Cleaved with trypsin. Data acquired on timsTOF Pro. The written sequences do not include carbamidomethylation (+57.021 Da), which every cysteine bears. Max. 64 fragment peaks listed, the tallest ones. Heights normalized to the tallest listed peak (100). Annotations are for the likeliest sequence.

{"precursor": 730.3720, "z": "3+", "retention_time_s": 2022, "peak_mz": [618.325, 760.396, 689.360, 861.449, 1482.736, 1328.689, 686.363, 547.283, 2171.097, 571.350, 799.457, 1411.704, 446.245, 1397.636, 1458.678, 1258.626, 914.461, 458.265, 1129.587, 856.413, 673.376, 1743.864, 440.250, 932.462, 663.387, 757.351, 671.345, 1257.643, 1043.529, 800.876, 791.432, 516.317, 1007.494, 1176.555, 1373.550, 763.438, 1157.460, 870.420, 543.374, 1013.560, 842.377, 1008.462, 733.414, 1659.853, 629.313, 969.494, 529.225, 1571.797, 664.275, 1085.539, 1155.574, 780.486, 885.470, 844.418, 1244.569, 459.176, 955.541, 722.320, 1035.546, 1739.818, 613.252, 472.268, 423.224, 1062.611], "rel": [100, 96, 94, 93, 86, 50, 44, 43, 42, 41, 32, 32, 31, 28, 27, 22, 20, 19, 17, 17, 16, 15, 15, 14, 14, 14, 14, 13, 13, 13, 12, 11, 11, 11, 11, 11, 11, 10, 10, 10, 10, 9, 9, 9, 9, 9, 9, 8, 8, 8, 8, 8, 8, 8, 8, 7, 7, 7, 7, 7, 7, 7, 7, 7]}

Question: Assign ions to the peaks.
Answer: 440.250: b5-H2O | 446.245: y5 | 458.265: b5 | 459.176: int(DVDE) | 547.283: y6 | 571.350: b6 | 618.325: y7 | 629.313: y14-H2O++ | 671.345: y8-H2O | 686.363: b7 | 689.360: y8 | 760.396: y9 | 799.457: b8 | 800.876: y17-H2O++ | 844.418: y10-NH3 | 861.449: y10 | 914.461: y11-H2O | 932.462: y11 | 1013.560: b10 | 1043.529: y12-H2O | 1176.555: y13 | 1257.643: b12 | 1328.689: b13 | 1411.704: b14-H2O | 1482.736: b15-H2O | 1571.797: b16 | 1743.864: b18

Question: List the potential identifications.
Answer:
  VGSTLIDIDVDEATAAATQGGGK: 99%

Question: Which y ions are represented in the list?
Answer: y5, y6, y7, y8, y9, y10, y11 and y13.

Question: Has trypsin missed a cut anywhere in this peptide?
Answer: None were missed.

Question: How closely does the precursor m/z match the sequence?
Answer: Referenced to the computed m/z of 730.3693, the error is +3.8 ppm.

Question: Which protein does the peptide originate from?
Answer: Dihydrolipoamide acetyltransferase component of pyruvate dehydrogenase complex (L917_04039, W2LR07), residues 99 to 121; it is shared, with other genes numbering 3.